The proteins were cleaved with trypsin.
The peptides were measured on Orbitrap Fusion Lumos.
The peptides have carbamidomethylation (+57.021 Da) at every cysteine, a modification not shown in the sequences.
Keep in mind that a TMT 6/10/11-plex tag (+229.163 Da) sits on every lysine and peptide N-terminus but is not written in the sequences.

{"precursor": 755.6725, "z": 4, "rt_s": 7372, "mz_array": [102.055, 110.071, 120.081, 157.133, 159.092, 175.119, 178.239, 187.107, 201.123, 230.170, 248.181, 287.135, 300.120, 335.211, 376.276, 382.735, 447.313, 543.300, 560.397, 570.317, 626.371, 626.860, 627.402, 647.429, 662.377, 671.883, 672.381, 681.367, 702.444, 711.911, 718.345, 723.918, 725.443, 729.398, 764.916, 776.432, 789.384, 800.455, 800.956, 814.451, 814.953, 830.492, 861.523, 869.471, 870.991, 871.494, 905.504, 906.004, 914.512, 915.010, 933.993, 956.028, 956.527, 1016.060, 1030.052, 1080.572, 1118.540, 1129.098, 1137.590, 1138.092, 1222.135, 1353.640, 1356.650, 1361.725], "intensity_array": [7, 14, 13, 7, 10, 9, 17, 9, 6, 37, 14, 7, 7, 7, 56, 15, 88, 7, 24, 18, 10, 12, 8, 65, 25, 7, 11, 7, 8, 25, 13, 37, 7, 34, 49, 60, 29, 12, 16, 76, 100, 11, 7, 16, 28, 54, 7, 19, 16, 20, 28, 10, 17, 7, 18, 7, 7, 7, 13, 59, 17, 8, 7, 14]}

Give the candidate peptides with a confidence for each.
ETEEAPVKDAVLSTETDVSLAK, 99%

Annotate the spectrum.
102.055 → immonium E
187.107 → VS internal
201.123 → LS internal
230.170 → cleaved tag
376.276 → y1
447.313 → y2
560.397 → y3
647.429 → y4
671.883 → b8²⁺
672.381 → b8²⁺ iso1
718.345 → b4
729.398 → b9²⁺
764.916 → b10²⁺
789.384 → b5
814.451 → b11²⁺
814.953 → b11²⁺ iso1
861.523 → y6
870.991 → b12²⁺
871.494 → b12²⁺ iso1
905.504 → b13-H2O²⁺
906.004 → b13-NH3²⁺
914.512 → b13²⁺
915.010 → b13²⁺ iso1
956.028 → b14-H2O²⁺
956.527 → b14-NH3²⁺
1137.590 → b17²⁺
1222.135 → b19-NH3²⁺

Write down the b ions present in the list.
b4, b5, b8, b9, b10, b11, b12, b13 and b17.

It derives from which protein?
Microtubule-associated protein (MAP4, A0ABI8AQJ9), residues 314 to 335.